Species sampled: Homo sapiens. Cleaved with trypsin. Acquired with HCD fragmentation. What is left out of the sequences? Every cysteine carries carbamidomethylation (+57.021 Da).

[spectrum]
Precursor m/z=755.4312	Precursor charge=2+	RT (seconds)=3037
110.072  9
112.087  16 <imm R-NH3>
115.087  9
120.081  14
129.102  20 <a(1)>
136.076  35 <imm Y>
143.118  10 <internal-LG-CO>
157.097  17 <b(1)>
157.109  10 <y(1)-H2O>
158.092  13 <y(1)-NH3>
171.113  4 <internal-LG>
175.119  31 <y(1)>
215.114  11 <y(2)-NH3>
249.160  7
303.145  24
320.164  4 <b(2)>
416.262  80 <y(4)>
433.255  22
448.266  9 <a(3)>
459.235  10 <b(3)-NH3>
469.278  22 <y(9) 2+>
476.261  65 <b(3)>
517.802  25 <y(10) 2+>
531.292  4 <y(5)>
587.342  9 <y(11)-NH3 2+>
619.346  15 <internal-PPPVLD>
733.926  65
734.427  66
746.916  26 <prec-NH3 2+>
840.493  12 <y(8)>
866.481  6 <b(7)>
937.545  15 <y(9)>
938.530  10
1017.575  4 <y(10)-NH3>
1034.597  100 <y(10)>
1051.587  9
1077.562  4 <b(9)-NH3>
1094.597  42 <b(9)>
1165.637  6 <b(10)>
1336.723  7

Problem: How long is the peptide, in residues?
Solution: Residues: 13.

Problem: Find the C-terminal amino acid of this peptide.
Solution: R (arginine).

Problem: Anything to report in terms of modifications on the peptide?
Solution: Yes. Modification list: carbamylation on the N-terminus.

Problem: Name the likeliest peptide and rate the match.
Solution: [Carbamyl]-LYRPPPVLDALGR
Certainty: very strong

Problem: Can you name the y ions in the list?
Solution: y1, y4, y5, y8, y9 and y10.

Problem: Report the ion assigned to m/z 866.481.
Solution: The signal at m/z 866.481 corresponds to b(7), namely the first 7 residues (LYRPPPV), charge 1+.

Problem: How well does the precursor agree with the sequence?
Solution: The error is +1.0 ppm relative to the theoretical m/z of 755.4305.